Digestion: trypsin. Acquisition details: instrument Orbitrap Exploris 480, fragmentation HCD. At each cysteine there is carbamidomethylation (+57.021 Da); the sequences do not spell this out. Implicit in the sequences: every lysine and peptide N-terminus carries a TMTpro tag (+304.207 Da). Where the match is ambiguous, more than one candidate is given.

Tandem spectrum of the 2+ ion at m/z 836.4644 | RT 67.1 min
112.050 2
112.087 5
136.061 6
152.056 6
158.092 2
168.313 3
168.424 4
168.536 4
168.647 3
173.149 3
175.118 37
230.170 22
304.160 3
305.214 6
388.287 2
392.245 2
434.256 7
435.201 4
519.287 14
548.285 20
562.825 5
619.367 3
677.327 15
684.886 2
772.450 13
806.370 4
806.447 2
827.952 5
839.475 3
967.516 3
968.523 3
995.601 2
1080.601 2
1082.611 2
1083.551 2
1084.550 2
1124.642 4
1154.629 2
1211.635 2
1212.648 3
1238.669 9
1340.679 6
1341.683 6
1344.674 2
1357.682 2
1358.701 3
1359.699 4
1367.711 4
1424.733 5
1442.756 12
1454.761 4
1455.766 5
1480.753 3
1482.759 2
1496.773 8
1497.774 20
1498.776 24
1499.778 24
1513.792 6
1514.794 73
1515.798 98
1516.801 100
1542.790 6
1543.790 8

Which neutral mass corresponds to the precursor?
With 1.00728 as the proton mass, (m/z − 1.00728) × 2 = 1670.914 Da.

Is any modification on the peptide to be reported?
None to report.

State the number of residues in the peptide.
Residue count: 8.

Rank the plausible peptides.
EKEELMER, probability 0.99

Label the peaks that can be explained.
  112.087 imm. R-NH3
  158.092 y_1-NH3
  175.118 y_1
  304.160 y_2
  305.214 intact tag
  434.256 b_1
  435.201 y_3
  548.285 y_4
  562.825 b_4²⁺
  619.367 b_5²⁺
  677.327 y_5
  684.886 b_6²⁺
  806.370 y_6
  827.952 precursor-NH3²⁺
  995.601 b_3
  1124.642 b_4
  1238.669 y_7